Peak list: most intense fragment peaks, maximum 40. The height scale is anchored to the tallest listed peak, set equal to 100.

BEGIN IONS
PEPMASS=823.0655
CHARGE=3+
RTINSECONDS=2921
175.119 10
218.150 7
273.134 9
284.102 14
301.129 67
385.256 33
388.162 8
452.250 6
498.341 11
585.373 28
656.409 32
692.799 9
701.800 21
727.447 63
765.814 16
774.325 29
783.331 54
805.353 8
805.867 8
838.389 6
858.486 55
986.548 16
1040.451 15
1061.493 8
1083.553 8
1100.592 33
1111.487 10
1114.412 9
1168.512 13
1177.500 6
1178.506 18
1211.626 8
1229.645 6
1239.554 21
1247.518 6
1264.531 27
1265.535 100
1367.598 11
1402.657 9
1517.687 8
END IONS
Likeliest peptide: KSATESSFSDAGAQNQMAASLPIR
ID confidence: confident
Modified residues: none
Formula: C102H167N31O38S
Calculated monoisotopic mass: 2466.1809 Da
Explained intensity: 46%
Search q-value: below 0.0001
Protein match: Uncharacterized protein (SMACR_01642, A0A8S9A276)
Position in protein: 159-182
Neutral mass: 2466.175 Da
Residues the ladder does not order: K1-F8, S9-D10, P22-I23
Ions assigned:
ion	m/z
y1	175.119
y3	385.256
y4	498.341
y5	585.373
y6	656.409
y7	727.447
b16 2+	805.353
b8	838.389
y8	858.486
y9	986.548
b10	1040.451
y10-NH3	1083.553
y10	1100.592
b11	1111.487
b12	1168.512
y11-NH3	1211.626
b13	1239.554
b14	1367.598

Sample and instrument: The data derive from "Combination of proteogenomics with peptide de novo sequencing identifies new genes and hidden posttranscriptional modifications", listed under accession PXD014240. The material is from Sordaria macrospora. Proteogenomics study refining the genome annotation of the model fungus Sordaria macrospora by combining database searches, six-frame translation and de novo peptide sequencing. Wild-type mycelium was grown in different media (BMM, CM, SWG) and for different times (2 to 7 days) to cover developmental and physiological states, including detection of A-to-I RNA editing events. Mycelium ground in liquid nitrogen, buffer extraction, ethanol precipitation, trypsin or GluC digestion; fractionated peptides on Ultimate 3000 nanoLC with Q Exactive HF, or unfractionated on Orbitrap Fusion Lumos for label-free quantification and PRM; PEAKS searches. Recorded for this sample: strain: R19027 (wild type); genotype: wild type; genome: PRJNA391581; material: mycelium; time: 7 days; medium: BMM liquid medium; method: trypsin digestion, pH 8. Digestion: trypsin.